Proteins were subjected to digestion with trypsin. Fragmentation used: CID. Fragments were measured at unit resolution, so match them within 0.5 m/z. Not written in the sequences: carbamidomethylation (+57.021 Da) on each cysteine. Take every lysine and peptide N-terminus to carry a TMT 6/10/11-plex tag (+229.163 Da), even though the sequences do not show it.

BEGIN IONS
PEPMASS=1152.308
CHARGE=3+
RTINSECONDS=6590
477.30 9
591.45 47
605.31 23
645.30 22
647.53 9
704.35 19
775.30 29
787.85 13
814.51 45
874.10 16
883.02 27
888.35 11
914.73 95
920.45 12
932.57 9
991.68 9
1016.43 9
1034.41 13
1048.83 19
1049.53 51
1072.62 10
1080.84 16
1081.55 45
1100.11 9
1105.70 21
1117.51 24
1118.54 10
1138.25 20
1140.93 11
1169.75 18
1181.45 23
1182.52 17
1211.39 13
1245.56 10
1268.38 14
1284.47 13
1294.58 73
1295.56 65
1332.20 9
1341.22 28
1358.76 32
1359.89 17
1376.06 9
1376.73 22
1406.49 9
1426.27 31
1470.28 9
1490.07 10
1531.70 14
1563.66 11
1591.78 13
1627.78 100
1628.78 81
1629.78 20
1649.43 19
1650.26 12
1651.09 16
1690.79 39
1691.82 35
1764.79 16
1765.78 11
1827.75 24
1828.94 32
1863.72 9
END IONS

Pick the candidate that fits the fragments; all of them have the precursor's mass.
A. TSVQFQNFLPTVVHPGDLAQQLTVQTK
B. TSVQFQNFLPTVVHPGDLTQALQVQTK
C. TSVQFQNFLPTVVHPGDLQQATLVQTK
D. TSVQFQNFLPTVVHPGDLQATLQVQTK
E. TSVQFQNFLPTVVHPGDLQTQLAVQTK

E. Matched b and y fragment ions: 32 for A, 32 for B, 33 for C, 33 for D and 37 for E.

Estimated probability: 99%
Ions assigned: 477.30 is y(2) | 591.45 is b(8)^2 | 605.31 is y(3) | 645.30 is b(4) | 704.35 is y(4) | 775.30 is y(5) or b(5)-NH3 | 814.51 is y(13)^2 | 883.02 is y(14)^2 | 888.35 is y(6) | 914.73 is b(14)^2 | 920.45 is b(6) | 932.57 is y(15)^2 | 991.68 is b(16)^2 | 1016.43 is y(7) or b(7)-H2O | 1034.41 is b(7) | 1049.53 is b(17)^2 | 1081.55 is y(18)^2 | 1105.70 is b(18)^2 | 1117.51 is y(8) | 1118.54 is y(8) isotope | 1169.75 is b(19)^2 | 1181.45 is b(8) | 1182.52 is b(8) isotope | 1245.56 is y(9) | 1268.38 is y(21)^2 | 1284.47 is b(21)^2 | 1294.58 is b(9) | 1295.56 is b(9) isotope | 1358.76 is y(10) | 1359.89 is y(10) isotope | 1376.06 is b(23)^2 | 1426.27 is b(24)^2 | 1470.28 is y(24)^2 | 1490.07 is b(25)^2 | 1531.70 is b(26)-NH3^2 or b(26)-H2O^2 | 1591.78 is b(12) | 1627.78 is y(13) | 1628.78 is y(13) isotope | 1690.79 is b(13) | 1691.82 is b(13) isotope | 1764.79 is y(14) | 1765.78 is y(14) isotope | 1827.75 is b(14) | 1828.94 is b(14) isotope